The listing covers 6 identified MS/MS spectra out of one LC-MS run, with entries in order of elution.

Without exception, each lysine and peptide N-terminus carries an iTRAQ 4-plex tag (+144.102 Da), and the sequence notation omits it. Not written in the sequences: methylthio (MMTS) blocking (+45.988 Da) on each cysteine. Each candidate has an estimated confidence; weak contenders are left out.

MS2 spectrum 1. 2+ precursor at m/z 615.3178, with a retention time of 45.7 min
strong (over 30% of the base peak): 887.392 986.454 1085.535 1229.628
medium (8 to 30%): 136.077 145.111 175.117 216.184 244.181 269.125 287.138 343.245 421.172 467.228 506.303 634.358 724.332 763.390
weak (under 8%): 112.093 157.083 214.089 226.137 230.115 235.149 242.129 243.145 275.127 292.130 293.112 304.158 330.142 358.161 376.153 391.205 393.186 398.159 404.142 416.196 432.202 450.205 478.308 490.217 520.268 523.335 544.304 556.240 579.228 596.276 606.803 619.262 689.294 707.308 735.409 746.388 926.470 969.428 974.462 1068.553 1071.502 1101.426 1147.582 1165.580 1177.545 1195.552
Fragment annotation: {"136.077": "immonium Y", "145.111": "cleaved tag", "175.117": "y_1", "216.184": "a_1", "244.181": "b_1", "287.138": "y_2-NH3", "292.130": "YQ internal", "293.112": "EY internal", "304.158": "y_2", "343.245": "b_2", "421.172": "YQE internal", "450.205": "y_3-NH3", "467.228": "y_3", "478.308": "a_3", "506.303": "b_3", "596.276": "y_4", "606.803": "precursor-NH3^2", "634.358": "b_4", "707.308": "y_5-NH3", "724.332": "y_5", "746.388": "b_5-NH3", "887.392": "y_6", "926.470": "b_6", "969.428": "y_7-NH3", "986.454": "y_7", "1229.628": "precursor"}
Best candidate: VVYQEYER
Assignment confidence: 99%

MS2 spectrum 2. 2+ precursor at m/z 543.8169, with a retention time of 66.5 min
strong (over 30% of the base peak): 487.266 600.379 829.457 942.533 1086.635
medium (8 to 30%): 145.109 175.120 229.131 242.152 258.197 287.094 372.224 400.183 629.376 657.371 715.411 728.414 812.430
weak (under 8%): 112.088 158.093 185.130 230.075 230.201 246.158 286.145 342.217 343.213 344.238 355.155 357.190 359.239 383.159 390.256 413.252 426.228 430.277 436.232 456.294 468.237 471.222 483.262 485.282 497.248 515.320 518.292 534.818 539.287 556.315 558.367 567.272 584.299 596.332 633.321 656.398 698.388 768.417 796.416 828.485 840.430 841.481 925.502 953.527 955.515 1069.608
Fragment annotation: {"112.088": "immonium R-NH3", "145.109": "cleaved tag", "158.093": "y_1-NH3", "175.120": "y_1", "185.130": "IA internal", "229.131": "y_2-NH3", "230.201": "a_1", "242.152": "GIA internal", "246.158": "y_2", "258.197": "b_1", "342.217": "y_3-NH3", "344.238": "a_2", "359.239": "y_3", "400.183": "NDGI internal", "413.252": "y_4-NH3", "430.277": "y_4", "487.266": "b_3", "534.818": "precursor-H2O^2", "600.379": "y_6", "629.376": "a_5", "657.371": "b_5", "698.388": "y_7-NH3", "715.411": "y_7", "728.414": "b_6", "812.430": "y_8-NH3", "829.457": "y_8", "841.481": "b_7"}
Best candidate: LNDGIALAR
Assignment confidence: 99%

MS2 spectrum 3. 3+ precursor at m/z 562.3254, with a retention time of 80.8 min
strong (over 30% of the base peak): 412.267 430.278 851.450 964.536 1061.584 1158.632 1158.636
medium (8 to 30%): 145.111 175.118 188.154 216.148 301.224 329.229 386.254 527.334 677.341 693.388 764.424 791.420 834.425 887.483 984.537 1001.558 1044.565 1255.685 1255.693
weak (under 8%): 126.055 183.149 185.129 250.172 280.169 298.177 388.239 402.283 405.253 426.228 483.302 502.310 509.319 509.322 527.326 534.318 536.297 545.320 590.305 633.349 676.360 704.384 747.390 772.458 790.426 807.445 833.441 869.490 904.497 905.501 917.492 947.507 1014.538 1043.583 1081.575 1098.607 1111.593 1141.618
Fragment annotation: {"145.111": "cleaved tag", "175.118": "y_1", "188.154": "a_1", "216.148": "b_1", "298.177": "PLS internal", "329.229": "b_2", "402.283": "a_3", "412.267": "b_3-H2O", "426.228": "y_6^2", "430.278": "b_3", "509.319": "b_4-H2O", "527.334": "b_4", "545.320": "y_3-NH3", "590.305": "AMKD internal", "676.360": "y_4-NH3", "693.388": "y_4", "747.390": "y_5-NH3", "764.424": "y_5", "833.441": "y_6-H2O", "834.425": "y_6-NH3", "851.450": "y_6", "947.507": "y_7-NH3", "964.536": "y_7", "1043.583": "y_8-H2O", "1044.565": "y_8-NH3", "1061.584": "y_8", "1141.618": "y_9-NH3", "1158.636": "y_9", "1255.693": "y_10"}
Best candidate: ALTPPPLSAMKDR
Assignment confidence: 99%

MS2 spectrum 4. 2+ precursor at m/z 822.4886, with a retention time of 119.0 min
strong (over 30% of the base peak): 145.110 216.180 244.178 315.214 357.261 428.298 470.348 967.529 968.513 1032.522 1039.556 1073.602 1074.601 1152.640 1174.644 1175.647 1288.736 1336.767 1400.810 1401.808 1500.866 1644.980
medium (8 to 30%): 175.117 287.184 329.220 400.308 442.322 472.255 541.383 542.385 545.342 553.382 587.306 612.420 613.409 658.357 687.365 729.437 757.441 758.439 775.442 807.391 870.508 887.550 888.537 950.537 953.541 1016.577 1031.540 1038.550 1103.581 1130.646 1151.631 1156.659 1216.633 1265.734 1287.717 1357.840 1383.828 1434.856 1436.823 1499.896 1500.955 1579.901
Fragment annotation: {"145.110": "cleaved tag", "175.117": "y_1", "216.180": "a_1", "244.178": "b_1", "357.261": "b_2", "470.348": "b_3", "545.342": "y_5", "553.382": "b_4-H2O", "870.508": "y_8-NH3", "1016.577": "y_9", "1073.602": "y_10", "1074.601": "y_10 iso1", "1156.659": "b_10", "1174.644": "y_11", "1287.717": "y_12", "1400.810": "y_13"}
Best candidate: VILTGEITQGLTVR
Assignment confidence: 99%

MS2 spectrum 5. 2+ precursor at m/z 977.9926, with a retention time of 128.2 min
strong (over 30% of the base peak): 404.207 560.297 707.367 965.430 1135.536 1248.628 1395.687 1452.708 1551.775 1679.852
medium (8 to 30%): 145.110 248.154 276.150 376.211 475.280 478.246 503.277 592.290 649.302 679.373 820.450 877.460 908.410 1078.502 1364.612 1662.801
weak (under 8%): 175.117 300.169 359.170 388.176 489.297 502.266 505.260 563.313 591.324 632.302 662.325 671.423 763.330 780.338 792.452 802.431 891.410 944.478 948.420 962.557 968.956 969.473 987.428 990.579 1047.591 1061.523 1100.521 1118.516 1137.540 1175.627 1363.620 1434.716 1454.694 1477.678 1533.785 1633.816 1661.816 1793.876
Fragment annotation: {"145.110": "cleaved tag", "175.117": "y_1", "248.154": "a_1", "276.150": "b_1", "300.169": "y_3-NH3", "376.211": "a_2", "404.207": "b_2", "475.280": "a_3", "503.277": "b_3", "505.260": "y_5", "560.297": "b_4", "592.290": "y_6", "649.302": "y_7", "679.373": "a_5", "707.367": "b_5", "763.330": "y_8-NH3", "780.338": "y_8", "792.452": "a_6", "802.431": "b_6-H2O", "820.450": "b_6", "877.460": "b_7", "908.410": "y_9", "948.420": "y_10-NH3", "965.430": "y_10", "969.473": "precursor-NH3^2", "1047.591": "b_9", "1078.502": "y_11", "1118.516": "y_12-NH3", "1135.536": "y_12", "1175.627": "b_10", "1248.628": "y_13", "1395.687": "y_14", "1434.716": "y_15-H2O", "1452.708": "y_15", "1533.785": "y_16-H2O", "1551.775": "y_16", "1661.816": "y_17-H2O", "1662.801": "y_17-NH3", "1679.852": "y_17"}
Best candidate: MQVGFIGLGQMGSGMAAR
Assignment confidence: 99%

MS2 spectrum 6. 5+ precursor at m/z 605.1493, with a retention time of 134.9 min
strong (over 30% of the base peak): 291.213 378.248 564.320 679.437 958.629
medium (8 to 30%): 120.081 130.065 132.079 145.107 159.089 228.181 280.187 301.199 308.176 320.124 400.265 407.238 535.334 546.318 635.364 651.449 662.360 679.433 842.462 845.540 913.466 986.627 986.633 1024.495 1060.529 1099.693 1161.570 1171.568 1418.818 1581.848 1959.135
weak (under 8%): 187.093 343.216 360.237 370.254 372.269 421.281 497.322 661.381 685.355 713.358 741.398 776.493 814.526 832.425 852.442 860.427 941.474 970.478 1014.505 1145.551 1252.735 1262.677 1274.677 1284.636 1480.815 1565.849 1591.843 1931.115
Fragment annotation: {"120.081": "immonium F", "291.213": "y_1", "308.176": "b_1", "320.124": "FGD internal", "360.237": "y_2-H2O", "370.254": "KP internal", "372.269": "VK internal", "378.248": "y_2", "407.238": "b_2", "421.281": "PPLI internal", "546.318": "y_3-H2O", "564.320": "y_3", "635.364": "y_4", "651.449": "a_3", "679.437": "b_3", "776.493": "b_4", "958.629": "a_6", "986.627": "b_6", "1099.693": "b_7", "1418.818": "b_10", "1959.135": "b_15"}
Best candidate: YVKPPLIFGDVSRPTPMTVAWSK
Assignment confidence: 99%

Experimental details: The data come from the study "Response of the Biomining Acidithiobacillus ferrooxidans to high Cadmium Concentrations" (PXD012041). Organism(s): Acidithiobacillus ferrooxidans ATCC 53993. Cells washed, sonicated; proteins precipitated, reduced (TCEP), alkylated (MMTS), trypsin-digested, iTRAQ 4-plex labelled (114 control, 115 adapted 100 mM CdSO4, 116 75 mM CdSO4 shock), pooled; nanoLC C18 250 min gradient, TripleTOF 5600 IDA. The sample: strain: ATCC 53993; material: cells; itraq mix: control (114), adapted to 100 mM CdSO4 (115), 60 min shock in 75 mM CdSO4 (116). Proteolysis was carried out with trypsin. The instrument was TripleTOF 5600.